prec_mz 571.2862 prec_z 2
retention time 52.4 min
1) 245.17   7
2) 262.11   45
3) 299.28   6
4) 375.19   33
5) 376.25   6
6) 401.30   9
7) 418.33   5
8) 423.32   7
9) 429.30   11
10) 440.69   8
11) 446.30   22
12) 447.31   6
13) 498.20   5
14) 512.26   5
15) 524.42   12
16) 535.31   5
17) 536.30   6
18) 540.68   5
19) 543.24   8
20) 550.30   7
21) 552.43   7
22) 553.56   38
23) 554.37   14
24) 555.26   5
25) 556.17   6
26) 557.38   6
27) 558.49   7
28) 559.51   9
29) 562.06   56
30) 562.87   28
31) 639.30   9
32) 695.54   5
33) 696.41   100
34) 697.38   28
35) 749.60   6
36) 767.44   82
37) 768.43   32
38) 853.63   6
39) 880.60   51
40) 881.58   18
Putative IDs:
1. FNLAGDTTFR: 0.99
Chemical formula: C51H76N14O16
Calculated mass: 1140.5564 Da
Precursor error: +1.3 ppm
Matched intensity: 74%
Bond coverage: 6 of 9
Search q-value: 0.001
Explained peaks:
mz,ion
245.17,b2-NH3
262.11,b2
375.19,b3
376.25,b3 M+1
418.33,a4
423.32,y3
429.30,b4-NH3
440.69,y8^2
446.30,b4
447.31,b4 M+1
524.42,y4
562.06,parent-H2O^2
639.30,y5
696.41,y6
697.38,y6 M+1
767.44,y7
768.43,y7 M+1
880.60,y8
881.58,y8 M+1

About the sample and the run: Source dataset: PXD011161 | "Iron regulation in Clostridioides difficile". Sample origin: Clostridioides difficile 050-P50-2011. Experimental condition: material: cells (cytoplasmic proteome); genotype: wild type; treatment: low iron; dose: 0.2 µM iron; time: exponential growth phase; medium: Clostridium difficile minimal medium (CDMM). Digest: trypsin. Instrument: LTQ Orbitrap Elite, CID. Fragment masses are of low resolution, good to about 0.5 m/z.